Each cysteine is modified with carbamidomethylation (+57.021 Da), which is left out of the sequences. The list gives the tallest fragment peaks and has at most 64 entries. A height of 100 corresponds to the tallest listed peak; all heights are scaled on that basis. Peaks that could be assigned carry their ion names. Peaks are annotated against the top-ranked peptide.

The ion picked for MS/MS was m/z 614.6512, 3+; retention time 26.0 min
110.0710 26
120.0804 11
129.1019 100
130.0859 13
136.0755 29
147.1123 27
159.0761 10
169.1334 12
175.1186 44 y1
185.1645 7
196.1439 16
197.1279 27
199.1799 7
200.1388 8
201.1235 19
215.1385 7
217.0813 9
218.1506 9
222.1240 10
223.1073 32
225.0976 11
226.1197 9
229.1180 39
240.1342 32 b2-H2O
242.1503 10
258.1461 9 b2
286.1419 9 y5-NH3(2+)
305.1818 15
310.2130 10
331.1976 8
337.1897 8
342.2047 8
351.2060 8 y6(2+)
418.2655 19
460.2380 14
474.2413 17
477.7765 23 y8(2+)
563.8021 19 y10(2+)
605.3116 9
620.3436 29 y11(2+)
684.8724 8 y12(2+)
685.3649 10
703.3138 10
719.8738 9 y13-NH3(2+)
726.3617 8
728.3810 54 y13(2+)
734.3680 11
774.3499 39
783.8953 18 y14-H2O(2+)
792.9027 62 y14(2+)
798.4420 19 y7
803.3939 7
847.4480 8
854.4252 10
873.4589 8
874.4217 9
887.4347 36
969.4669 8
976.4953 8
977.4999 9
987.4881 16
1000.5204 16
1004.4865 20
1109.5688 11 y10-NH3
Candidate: EKESELGDRPLQVGER - firm, 99%
PTMs: none; Monoisotopic mass: 1840.9279 Da; Matched intensity: 31%; Bond coverage: 9 of 15; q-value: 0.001; From protein: Structural maintenance of chromosomes flexible hinge domain-containing protein 1 (SMCHD1, A6NHR9); Taxon: Homo sapiens; Neutral mass: 1840.932 Da
Apparently also in the isolation window: VEIIANDQGNR, charge 2, m/z 614.82; its peaks: 229.1180: b2, 342.2047: b3, 474.2413: y4, 703.3138: y6, 774.3499: y7, 887.4347: y8, 1000.5204: y9

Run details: Sample origin: Homo sapiens. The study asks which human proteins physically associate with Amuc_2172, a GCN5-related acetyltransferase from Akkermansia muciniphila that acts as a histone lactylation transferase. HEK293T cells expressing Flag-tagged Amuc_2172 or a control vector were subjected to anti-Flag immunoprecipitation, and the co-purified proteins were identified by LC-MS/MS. Recorded for this sample: strain: HEK293T; material: cells; genotype: overexpression of Flag-tagged Amuc_2172; treatment: bait: Flag-Amuc_2172; extract: anti-Flag immunoprecipitation. Protease for the digest: trypsin. MS2 spectra: HCD, acquired on Orbitrap Fusion Lumos.